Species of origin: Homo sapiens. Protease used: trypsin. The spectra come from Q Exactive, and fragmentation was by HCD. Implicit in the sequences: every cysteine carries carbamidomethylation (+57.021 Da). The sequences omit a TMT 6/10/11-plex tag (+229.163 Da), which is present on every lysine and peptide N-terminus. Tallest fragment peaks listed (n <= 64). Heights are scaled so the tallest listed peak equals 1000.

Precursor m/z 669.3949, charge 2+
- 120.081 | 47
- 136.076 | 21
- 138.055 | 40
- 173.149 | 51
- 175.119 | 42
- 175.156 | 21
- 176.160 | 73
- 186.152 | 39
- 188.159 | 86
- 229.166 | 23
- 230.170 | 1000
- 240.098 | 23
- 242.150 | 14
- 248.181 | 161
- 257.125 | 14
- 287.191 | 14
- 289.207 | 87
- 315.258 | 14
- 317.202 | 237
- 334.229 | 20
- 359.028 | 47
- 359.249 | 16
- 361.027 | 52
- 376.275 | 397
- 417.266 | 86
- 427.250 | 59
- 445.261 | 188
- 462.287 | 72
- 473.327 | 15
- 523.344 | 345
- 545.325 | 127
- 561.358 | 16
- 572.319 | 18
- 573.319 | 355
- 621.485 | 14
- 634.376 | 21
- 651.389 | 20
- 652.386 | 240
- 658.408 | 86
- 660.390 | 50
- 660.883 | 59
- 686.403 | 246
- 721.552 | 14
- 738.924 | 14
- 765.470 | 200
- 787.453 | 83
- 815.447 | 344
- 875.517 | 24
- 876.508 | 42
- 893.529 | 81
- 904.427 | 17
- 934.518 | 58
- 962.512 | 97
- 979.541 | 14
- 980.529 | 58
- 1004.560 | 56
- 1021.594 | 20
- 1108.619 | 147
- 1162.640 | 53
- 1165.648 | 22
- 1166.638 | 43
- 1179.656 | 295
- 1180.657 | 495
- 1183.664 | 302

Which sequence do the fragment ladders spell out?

Since the precursor at m/z 669.3949 has charge 2+, its neutral mass is 1336.775 Da.

The y series goes from the C-terminus, and its starting value is water plus a proton (19.018):
y1 376.275: +357.257 = K(+229.16)
y2 523.344: +147.069 = F
y3 652.386: +129.042 = E
y4 765.470: +113.084 = L/I
y5 893.529: +128.059 = Q
y6 1021.594: +128.065 = Q
From the final y ion to the full peptide (MH+): 316.19 = S with the terminal +229.16

b series | from N-terminus | start H+ (1.007):
b1 317.202: +316.195 = S with the terminal +229.16
b2 445.261: +128.059 = Q
b3 573.319: +128.058 = Q
b4 686.403: +113.084 = L/I
b5 815.447: +129.044 = E
b6 962.512: +147.065 = F
From the final b ion to the full peptide (MH+, water subtracted): 357.26 = K(+229.16)

The matching peptide is SQQLEFK; 1336.776 Da is its calculated mass. The ladders do not distinguish L from I.

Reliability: high
Explained peaks: {"230.170": "whole tag", "376.275": "y1", "573.319": "b3", "523.344": "y2", "815.447": "b5", "686.403": "b4", "652.386": "y3", "317.202": "b1", "765.470": "y4", "445.261": "b2", "545.325": "a3", "962.512": "b6", "289.207": "a1", "417.266": "a2", "658.408": "a4", "787.453": "a5", "893.529": "y5", "660.883": "prec-NH3²⁺", "427.250": "b2-H2O", "934.518": "a6", "1004.560": "y6-NH3", "660.390": "prec-H2O²⁺", "120.081": "F immonium", "876.508": "y5-NH3", "875.517": "y5-H2O", "634.376": "y3-H2O", "1021.594": "y6", "359.249": "y1-NH3", "242.150": "internal QL", "257.125": "internal QQ"}